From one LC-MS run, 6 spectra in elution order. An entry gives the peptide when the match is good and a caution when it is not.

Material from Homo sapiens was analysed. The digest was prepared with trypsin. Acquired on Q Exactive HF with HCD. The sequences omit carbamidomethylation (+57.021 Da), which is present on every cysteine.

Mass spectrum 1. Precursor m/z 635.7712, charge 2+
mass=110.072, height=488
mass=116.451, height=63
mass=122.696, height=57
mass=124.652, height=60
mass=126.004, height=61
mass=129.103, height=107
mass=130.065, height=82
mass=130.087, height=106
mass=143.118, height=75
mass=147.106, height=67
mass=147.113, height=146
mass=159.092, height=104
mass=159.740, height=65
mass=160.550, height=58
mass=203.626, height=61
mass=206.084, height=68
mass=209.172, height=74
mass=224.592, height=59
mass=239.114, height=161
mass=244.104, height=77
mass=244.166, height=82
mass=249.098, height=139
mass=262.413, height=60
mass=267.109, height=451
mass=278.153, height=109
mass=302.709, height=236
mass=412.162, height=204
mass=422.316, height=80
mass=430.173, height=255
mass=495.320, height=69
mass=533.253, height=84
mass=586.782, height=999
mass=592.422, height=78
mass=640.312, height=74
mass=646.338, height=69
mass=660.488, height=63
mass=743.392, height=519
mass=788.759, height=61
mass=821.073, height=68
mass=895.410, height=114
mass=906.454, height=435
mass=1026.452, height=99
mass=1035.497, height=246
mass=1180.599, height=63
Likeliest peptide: HEYPLS(+79.97)WMK
Conf.: 99%
Other candidates: none in contention
Modified residues: phosphorylation on S6 | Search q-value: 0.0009
Peak labels:
- y1 +K, 147.113
- y2 +M, 278.153
- b2 +HE, 267.109
- b3 +Y, 430.173
- b5 +PL, 640.312
- y1-18, 129.103
- y1-17, 130.087
- y4-98, 533.253
- y5-98, 646.338
- y6-98, 743.392
- y7-98, 906.454
- y8-98, 1035.497
- b2-18, 249.098
- b3-18, 412.162
- b7-98, 895.410
- b8-98, 1026.452
- a2, 239.114
- parent-98(2+), 586.782
- imm(H), 110.072
- imm(W), 159.092

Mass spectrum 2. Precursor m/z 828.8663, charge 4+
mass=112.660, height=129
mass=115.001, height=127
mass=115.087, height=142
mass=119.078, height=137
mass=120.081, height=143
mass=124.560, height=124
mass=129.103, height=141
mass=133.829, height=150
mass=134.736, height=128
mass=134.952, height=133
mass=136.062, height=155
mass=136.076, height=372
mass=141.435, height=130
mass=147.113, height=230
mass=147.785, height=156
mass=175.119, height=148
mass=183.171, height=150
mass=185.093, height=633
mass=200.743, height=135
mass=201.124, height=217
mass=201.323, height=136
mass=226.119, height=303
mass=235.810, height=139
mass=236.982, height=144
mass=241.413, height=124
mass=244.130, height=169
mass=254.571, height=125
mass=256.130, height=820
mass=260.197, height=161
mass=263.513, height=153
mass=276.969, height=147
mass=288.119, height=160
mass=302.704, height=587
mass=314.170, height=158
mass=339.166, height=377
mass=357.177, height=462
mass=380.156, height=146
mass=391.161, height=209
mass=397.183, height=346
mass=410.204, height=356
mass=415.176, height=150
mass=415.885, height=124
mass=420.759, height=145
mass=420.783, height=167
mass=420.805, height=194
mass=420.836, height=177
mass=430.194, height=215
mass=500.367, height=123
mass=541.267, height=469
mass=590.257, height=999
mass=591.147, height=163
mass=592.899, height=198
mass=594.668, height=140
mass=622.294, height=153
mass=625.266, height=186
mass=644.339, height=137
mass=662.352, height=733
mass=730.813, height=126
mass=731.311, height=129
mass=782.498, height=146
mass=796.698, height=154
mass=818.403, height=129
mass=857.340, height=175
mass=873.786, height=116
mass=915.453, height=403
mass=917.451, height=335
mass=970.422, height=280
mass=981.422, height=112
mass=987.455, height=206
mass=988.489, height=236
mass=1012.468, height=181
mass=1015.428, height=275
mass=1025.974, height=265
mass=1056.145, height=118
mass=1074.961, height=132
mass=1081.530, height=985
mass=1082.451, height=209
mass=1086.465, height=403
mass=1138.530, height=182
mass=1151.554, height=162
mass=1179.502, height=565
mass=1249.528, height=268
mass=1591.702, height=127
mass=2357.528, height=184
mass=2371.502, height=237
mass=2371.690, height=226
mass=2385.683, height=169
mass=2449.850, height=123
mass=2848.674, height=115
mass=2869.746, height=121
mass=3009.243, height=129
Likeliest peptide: (+42.01)-AAATADPGAGNPQPGDSSGGGAGGGLPS(+79.97)PGEQELSR
Conf.: 90%
Other candidates: none in contention
Modified residues: acetylation on the N-terminus and phosphorylation on S28 | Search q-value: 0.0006
Peak labels:
- y1 +R, 175.119
- y7, 818.403
- y8 +P, 915.453
- y9 +S(+79.97), 1082.451
- y10 +P, 1179.502
- y10(2+), 590.257
- y16, 1591.702
- y23(2+), 1074.961
- b2 +(+42.01)-AA, 185.093
- b3 +A, 256.130
- b4 +T, 357.177
- y4-17(2+), 244.130
- y10-98, 1081.530
- y10-98(2+), 541.267
- y23-98(2+), 1025.974
- y25-98(2+), 1138.530
- b4-18, 339.166
- b5-18, 410.204
- int(PGA), 226.119
- int(TAD), 288.119
- int(GNPQ), 397.183

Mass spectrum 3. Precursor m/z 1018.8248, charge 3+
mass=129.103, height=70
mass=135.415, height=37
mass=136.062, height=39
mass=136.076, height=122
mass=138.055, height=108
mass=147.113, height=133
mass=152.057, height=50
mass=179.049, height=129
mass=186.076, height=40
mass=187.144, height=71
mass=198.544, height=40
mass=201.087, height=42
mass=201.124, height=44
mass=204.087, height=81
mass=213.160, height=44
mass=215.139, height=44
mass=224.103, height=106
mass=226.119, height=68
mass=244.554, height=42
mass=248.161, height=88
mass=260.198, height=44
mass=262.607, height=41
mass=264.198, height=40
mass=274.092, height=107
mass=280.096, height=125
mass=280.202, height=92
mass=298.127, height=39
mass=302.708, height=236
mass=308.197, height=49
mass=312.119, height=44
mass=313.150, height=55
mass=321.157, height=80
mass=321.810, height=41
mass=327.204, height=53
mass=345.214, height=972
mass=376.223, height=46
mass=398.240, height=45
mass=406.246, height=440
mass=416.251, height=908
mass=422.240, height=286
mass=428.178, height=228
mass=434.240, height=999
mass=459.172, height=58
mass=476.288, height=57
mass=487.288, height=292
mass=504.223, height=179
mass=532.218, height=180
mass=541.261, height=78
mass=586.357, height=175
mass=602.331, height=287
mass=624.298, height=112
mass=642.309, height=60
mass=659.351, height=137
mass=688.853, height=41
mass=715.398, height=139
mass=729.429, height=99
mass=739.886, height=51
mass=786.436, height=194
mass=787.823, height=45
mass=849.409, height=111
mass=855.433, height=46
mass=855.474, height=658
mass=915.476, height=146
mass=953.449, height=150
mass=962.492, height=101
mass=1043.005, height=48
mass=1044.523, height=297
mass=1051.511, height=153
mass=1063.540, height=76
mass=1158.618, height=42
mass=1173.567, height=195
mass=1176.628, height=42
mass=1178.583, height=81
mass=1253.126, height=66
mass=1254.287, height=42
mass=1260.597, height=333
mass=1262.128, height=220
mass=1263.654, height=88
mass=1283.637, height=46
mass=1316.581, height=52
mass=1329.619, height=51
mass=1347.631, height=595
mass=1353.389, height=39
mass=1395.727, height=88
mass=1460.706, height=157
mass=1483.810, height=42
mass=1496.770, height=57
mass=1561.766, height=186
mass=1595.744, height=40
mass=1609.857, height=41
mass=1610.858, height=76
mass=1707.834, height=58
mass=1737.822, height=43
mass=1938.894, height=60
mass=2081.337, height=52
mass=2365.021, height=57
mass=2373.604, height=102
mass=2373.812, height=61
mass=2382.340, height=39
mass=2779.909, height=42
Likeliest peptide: GS(+79.97)PPLPAGPVPSQDITLSSEEEAEVAAPTK
Conf.: 99%
Other candidates: none in contention
Modified residues: phosphorylation on S2 | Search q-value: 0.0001
Peak labels:
- y1 +K, 147.113
- y2 +T, 248.161
- y3 +P, 345.214
- y4 +A, 416.251
- y5 +A, 487.288
- y6 +V, 586.357
- y7 +E, 715.398
- y8 +A, 786.436
- y9 +E, 915.476
- y10 +E, 1044.523
- y11 +E, 1173.567
- y12 +S, 1260.597
- y13 +S, 1347.631
- y14 +L, 1460.706
- y15 +T, 1561.766
- y20(2+), 1051.511
- y25(2+), 1262.128
- b5, 532.218
- b10, 953.449
- b17, 1707.834
- y1-18, 129.103
- y3-18, 327.204
- y4-18, 398.240
- y13-18, 1329.619
- y20-17(2+), 1043.005
- y25-18(2+), 1253.126
- b3-98, 224.103
- b4-98, 321.157
- b5-98, 434.240
- b7-98, 602.331
- b8-98, 659.351
- b10-98, 855.474
- b15-98, 1395.727
- b16-98, 1496.770
- b17-98, 1609.857
- a5, 504.223
- int(IT-28), 187.144
- int(EA), 201.087
- int(LS), 201.124
- int(IT), 215.139
- int(PAG), 226.119
- int(PPL), 308.197
- int(PSQ), 313.150
- int(PAGPV), 422.240
- int(PSQD), 428.178
- int(EEEA), 459.172
- int(PPLPA), 476.288
- int(PSQDI), 541.261
- int(PVPSQD), 624.298
- int(PSQDIT), 642.309
- b17-98 13C, 1610.858

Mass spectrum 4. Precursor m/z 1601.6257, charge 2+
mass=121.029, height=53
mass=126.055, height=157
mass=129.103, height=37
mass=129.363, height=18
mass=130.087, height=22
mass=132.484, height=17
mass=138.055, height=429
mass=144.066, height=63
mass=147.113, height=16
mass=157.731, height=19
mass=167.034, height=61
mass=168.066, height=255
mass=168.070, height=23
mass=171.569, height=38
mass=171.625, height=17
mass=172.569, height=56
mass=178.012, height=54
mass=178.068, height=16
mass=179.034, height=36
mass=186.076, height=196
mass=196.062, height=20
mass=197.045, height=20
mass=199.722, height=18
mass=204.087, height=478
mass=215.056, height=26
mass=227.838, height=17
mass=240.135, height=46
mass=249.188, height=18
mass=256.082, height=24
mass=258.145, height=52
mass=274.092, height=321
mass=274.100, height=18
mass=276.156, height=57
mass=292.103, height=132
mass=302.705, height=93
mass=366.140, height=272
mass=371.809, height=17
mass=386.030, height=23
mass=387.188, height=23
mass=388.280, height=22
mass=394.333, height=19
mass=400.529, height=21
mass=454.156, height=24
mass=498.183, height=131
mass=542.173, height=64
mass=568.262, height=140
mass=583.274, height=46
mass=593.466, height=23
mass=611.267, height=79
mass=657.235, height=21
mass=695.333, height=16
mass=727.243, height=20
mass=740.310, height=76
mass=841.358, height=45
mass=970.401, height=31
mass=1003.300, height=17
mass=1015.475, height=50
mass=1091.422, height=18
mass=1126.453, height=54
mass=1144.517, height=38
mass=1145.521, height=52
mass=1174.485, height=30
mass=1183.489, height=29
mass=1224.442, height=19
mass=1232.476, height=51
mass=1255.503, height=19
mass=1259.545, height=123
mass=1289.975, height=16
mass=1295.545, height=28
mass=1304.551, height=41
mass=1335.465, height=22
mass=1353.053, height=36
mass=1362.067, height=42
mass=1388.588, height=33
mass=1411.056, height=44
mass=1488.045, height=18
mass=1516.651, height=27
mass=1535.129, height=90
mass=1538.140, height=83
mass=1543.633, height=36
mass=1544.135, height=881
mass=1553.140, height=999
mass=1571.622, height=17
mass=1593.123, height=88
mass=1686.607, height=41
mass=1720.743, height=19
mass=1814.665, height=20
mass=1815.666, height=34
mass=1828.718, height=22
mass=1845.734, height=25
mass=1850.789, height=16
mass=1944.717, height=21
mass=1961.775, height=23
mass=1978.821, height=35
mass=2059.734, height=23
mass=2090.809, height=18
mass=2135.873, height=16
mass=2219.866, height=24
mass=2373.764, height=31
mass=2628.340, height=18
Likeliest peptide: (-17.03)-QGVDDIEKFEDEGAGFEESS(+79.97)ETGDYEEK
Conf.: 70%
Other candidates: (-17.03)-QGVDDIEKFEDEGAGFEES(+79.97)SETGDYEEK, 30%
Peak labels for the leading candidate:
- y1 +K, 147.113
- y2 +E, 276.156
- y4 +YE, 568.262
- y7 +TGD, 841.358
- y8 +E, 970.401
- y10 +SS(+79.97), 1224.442
- y14, 1686.607
- y16 +GA, 1814.665
- b5, 498.183
- b6 +I, 611.267
- b7 +E, 740.310
- b9 +KF, 1015.475
- b10 +E, 1144.517
- b11 +D, 1259.545
- b12 +E, 1388.588
- b14 +GA, 1516.651
- b16 +GF, 1720.743
- b18 +EE, 1978.821
- y1-18, 129.103
- y1-17, 130.087
- y2-18, 258.145
- y3-18, 387.188
- y10-98, 1126.453
- y11-98, 1255.503
- y11-18, 1335.465
- y17-98, 1845.734
- a3, 240.135
- a6, 583.274
- parent-17(2+), 1593.123
- b10 13C, 1145.521
- y16 13C, 1815.666

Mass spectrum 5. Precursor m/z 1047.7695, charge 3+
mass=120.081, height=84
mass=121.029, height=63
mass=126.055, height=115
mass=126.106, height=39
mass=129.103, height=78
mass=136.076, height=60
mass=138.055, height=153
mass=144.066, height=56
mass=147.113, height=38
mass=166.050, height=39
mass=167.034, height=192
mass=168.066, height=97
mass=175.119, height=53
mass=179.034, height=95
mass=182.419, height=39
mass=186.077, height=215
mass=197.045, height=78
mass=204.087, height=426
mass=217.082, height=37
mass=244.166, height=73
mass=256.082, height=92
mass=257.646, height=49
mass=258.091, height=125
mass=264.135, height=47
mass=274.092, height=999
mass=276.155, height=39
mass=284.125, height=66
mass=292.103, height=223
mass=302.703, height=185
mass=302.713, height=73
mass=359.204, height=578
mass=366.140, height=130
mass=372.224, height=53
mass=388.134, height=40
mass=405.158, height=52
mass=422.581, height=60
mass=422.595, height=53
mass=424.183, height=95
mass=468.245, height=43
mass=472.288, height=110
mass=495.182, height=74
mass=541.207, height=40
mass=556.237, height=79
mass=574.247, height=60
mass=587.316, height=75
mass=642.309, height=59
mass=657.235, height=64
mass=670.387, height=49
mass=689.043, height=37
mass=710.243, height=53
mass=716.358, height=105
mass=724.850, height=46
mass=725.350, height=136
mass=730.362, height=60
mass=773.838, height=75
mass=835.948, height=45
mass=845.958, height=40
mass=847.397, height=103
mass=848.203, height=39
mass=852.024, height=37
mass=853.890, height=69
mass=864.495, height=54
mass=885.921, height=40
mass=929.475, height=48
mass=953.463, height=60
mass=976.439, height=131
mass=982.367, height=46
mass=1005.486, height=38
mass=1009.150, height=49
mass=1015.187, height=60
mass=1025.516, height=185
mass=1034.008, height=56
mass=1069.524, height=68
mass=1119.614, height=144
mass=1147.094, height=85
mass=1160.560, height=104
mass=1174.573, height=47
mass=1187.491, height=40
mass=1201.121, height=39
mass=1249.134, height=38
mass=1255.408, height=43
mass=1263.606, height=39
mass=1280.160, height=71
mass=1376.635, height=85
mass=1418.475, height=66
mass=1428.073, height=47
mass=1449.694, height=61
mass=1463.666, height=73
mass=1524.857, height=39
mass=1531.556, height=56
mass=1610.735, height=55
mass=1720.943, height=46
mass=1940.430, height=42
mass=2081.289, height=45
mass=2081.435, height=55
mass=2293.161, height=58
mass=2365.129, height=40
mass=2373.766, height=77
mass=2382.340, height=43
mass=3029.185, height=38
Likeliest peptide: TDSTHS(+79.97)SNESEYIFSSEIAEMEDIPSR
Conf.: 35%
Other candidates: TDSTHSS(+79.97)NESEYIFSSEIAEMEDIPSR, 30%; TDSTHSSNES(+79.97)EYIFSSEIAEMEDIPSR, 10%; TDS(+79.97)THSSNESEYIFSSEIAEMEDIPSR, 5%; another sequence or form, 20%
Peak labels for the leading candidate:
- y1 +R, 175.119
- y3 +PS, 359.204
- y4 +I, 472.288
- y5 +D, 587.316
- y6 +E, 716.358
- y7 +M, 847.397
- y8 +E, 976.439
- y10 +IA, 1160.560
- y12 +SE, 1376.635
- y13 +S, 1463.666
- y14 +F, 1610.735
- b2 +TD, 217.082
- b4 +ST, 405.158
- b11, 1255.408
- b12 +Y, 1418.475
- b13 +I, 1531.556
- b17-18(2+), 982.367
- imm(F), 120.081
- imm(Y), 136.076

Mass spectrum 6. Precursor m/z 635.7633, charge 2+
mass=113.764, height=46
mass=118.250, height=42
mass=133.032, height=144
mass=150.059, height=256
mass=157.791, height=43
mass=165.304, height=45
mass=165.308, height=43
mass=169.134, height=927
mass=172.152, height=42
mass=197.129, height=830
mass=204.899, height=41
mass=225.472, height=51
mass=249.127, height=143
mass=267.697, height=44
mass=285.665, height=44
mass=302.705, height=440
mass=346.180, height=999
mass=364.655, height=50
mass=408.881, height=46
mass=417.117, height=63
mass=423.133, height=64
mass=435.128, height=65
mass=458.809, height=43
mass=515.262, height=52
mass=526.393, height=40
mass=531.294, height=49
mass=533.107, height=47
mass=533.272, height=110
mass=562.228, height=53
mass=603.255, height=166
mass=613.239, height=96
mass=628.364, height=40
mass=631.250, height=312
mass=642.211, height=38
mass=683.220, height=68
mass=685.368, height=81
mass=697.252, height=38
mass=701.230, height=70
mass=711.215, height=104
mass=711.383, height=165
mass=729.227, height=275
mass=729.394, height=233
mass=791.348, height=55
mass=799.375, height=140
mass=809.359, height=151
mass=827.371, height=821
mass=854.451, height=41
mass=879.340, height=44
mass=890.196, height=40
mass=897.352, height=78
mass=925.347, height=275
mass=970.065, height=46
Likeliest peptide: S(+79.97)PTS(+79.97)PVPVPVM
Conf.: 65%
Other candidates: SPT(+79.97)S(+79.97)PVPVPVM, 15%; S(+79.97)PT(+79.97)SPVPVPVM, 15%
Peak labels for the leading candidate:
- y1 +M, 150.059
- y2 +V, 249.127
- y3 +P, 346.180
- b4, 533.107
- b6 +PV, 729.227
- b8 +PV, 925.347
- b4-98, 435.128
- b6-98, 631.250
- b6-18, 711.215
- b8-98, 827.371
- a6, 701.230
- a8, 897.352
- int(PV-28), 169.134
- int(PV), 197.129
- int(PTS(+79.97)PV), 562.228